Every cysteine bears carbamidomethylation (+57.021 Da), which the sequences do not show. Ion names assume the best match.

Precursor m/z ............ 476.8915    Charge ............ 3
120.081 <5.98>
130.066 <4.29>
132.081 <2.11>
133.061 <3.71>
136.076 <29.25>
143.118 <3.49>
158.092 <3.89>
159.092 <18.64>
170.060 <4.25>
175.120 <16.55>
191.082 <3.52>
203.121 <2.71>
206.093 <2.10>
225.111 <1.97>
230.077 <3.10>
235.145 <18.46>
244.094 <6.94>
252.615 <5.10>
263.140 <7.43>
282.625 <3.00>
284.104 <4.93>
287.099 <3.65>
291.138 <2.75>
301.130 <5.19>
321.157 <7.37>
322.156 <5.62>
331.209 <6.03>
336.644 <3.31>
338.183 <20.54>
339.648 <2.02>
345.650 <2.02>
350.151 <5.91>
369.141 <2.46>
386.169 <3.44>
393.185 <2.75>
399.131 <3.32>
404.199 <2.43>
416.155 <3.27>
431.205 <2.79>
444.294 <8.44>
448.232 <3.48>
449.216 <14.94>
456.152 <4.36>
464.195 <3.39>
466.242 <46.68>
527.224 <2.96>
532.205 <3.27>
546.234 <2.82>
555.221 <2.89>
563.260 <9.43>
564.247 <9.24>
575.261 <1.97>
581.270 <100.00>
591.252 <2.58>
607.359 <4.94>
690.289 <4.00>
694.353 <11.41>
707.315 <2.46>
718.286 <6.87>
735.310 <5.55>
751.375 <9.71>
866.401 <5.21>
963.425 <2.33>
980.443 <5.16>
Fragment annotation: 175.120 y1 +R | 338.183 y2 +Y | 466.242 y3 +Q | 581.270 y4 +D | 291.138 y4++ | 694.353 y5 +L | 751.375 y6 +G | 866.401 y7 +D | 980.443 y8 +N | 263.140 b2 +VY | 449.216 b3 +W | 563.260 b4 +N | 735.310 b6 +DG | 963.425 b8 +LD | 158.092 y1-NH3 | 321.157 y2-NH3 | 448.232 y3-H2O | 225.111 y3-NH3++ | 564.247 y4-NH3 | 282.625 y4-NH3++ | 431.205 b3-H2O | 546.234 b4-NH3 | 718.286 b6-NH3 | 235.145 a2 | 707.315 a6 | 230.077 int ND | 244.094 int DQ | 287.099 int NDG | 301.130 int WN | 322.156 int YW-CO | 350.151 int YW | 416.155 int WND | 464.195 int YWN | 136.076 immonium Y | 159.092 immonium W
Best hit: VYWNDGLDQYR
Chance of being right: 0.99
Could also be: n/a
Share of listed intensity explained: 79% | Protein match: Bifunctional 3'-phosphoadenosine 5'-phosphosulfate synthase 1 (PAPSS1, O43252) | Species: Homo sapiens | Residues whose order the peaks leave open: V1-Y2

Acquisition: Source organism: Homo sapiens. Digest: trypsin. Note that fragmentation was by HCD.